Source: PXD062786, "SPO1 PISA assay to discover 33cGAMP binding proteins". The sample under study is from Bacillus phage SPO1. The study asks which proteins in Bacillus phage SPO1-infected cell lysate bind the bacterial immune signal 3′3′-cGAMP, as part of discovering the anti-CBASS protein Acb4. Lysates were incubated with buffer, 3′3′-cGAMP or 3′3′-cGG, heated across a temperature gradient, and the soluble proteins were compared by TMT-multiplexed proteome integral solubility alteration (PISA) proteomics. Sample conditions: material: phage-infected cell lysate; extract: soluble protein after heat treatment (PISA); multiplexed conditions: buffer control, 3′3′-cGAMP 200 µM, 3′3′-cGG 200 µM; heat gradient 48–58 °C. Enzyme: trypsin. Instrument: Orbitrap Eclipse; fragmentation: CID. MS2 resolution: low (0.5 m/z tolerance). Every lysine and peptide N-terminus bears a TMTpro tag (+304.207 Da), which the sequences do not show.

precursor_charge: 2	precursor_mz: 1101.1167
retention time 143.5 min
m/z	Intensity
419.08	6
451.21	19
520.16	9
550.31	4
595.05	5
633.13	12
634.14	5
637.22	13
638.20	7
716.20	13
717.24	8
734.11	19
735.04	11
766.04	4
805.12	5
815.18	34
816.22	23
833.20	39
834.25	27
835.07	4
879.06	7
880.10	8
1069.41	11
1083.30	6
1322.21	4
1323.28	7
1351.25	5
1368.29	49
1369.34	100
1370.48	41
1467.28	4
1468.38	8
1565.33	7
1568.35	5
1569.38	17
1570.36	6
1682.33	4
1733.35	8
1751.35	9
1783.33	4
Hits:
1. NTITVPYNDLESVK - 0.99
Modified residues: only the fixed ones
Chemical formula: C86[13C]14H163N19[15N]4O31
Share of listed intensity explained: 45%
Bonds covered: 10 of 13
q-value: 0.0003
Residues whose order the peaks leave open: P6-D9
Matched peaks: 451.21 y1, 550.31 y2, 637.22 y3, 766.04 y4, 879.06 y5, 1368.29 y9, 419.08 b1, 520.16 b2, 633.13 b3, 734.11 b4, 833.20 b5, 1322.21 b9, 716.20 b4-H2O, 815.18 b5-H2O, 805.12 a5, 634.14 b3 isotope, 638.20 y3 isotope, 735.04 b4 isotope